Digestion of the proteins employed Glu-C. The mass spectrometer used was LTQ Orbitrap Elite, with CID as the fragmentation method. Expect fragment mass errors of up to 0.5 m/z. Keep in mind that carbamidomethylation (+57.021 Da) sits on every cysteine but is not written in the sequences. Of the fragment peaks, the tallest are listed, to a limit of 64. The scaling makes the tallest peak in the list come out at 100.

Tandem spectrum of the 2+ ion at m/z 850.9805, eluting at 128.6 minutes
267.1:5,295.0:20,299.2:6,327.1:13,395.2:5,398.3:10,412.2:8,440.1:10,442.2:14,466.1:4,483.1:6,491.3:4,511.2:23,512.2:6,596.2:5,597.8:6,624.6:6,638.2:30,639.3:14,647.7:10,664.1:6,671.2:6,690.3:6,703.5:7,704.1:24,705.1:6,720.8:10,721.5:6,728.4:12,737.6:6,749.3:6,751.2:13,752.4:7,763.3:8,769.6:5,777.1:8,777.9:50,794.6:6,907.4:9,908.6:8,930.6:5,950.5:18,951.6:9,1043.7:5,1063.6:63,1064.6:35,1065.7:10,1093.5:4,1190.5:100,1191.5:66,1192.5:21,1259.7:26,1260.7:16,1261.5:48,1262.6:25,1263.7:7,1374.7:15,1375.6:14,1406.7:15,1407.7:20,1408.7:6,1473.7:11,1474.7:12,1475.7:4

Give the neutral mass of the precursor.
1699.946 Da, the result of (m/z minus 1.00728) times 2.

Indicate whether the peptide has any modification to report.
None to report.

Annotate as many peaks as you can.
1190.5: y9; 1191.5: y9 M+1; 1063.6: b9; 777.9: b13(2+); 1261.5: y10; 1064.6: b9 M+1; 638.2: y5; 1259.7: b11; 1262.6: y10 M+1; 511.2: b5; 295.0: y2; 950.5: b8; 1260.7: b11 M+1; 1406.7: b12; 1374.7: y11; 442.2: y3; 1375.6: y11 M+1; 639.3: y5 M+1; 751.2: y6; 327.1: b3; 1474.7: y12 M+1; 728.4: y12-H2O(2+); 1473.7: y12; 440.1: b4; 951.6: b8 M+1; 907.4: y7; 412.2: a4; 752.4: y6 M+1; 512.2: b5 M+1; 299.2: a3; 483.1: a5; 1093.5: y8

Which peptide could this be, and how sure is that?
VQVIAPWRLPVFFE
Confidence in the match: secure